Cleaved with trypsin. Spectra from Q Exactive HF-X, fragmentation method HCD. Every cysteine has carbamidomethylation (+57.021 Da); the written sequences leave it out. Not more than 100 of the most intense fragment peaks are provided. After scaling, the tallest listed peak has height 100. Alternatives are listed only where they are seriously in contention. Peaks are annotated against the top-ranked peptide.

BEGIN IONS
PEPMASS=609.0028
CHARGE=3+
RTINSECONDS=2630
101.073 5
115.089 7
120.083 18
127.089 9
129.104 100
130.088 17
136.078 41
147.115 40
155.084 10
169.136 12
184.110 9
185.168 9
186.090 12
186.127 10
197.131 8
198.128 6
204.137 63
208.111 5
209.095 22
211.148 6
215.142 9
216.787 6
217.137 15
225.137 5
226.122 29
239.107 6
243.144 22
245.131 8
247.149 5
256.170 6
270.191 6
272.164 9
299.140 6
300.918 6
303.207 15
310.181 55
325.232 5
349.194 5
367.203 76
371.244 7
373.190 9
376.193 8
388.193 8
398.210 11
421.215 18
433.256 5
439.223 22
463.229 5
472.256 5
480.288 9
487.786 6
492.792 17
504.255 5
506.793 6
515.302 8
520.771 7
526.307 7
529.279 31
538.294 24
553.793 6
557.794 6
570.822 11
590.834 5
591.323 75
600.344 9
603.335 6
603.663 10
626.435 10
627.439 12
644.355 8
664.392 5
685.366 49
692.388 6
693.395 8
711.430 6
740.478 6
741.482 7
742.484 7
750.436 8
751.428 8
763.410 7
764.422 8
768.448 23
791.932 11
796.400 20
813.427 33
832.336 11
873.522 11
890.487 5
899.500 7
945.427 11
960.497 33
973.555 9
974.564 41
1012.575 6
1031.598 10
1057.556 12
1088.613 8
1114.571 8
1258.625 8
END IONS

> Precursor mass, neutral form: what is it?
1823.987 Da, the result of (m/z minus 1.00728) times 3.

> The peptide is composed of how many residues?
The peptide has 16 residues.

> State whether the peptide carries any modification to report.
No, none.

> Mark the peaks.
147.115 = y1; 310.181 = y2; 439.223 = y3; 538.294 = y4; 685.366 = y5; 813.427 = y6; 960.497 = y7; 1057.556 = y8; 529.279 = y8^2+; 1114.571 = y9; 557.794 = y9^2+; 1258.625 = y11; 791.932 = y14^2+; 371.244 = b3; 186.127 = b3^2+; 711.430 = b7; 768.448 = b8; 433.256 = b9^2+; 1012.575 = b10; 506.793 = b10^2+; 570.822 = b11^2+; 644.355 = b12^2+; 129.104 = y1-18; 130.088 = y1-17; 421.215 = y3-18; 796.400 = y6-17; 398.210 = y6-18^2+; 520.771 = y8-17^2+; 225.137 = b2-18; 226.122 = b2-17; 750.436 = b8-18; 751.428 = b8-17; 127.089 = internal GP-28; 155.084 = internal GP; 169.136 = internal PV-28; 197.131 = internal PV; 217.137 = internal PF-28; 245.131 = internal PF; 247.149 = internal FV; 299.140 = internal GSGP; 373.190 = internal PFQ; 376.193 = internal FVE; 504.255 = internal QFVE; 101.073 = imm. Q; 120.083 = imm. F; 136.078 = imm. Y

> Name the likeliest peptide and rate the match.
{"NKKPVGSGPFQFVEYK": "high, 99%"}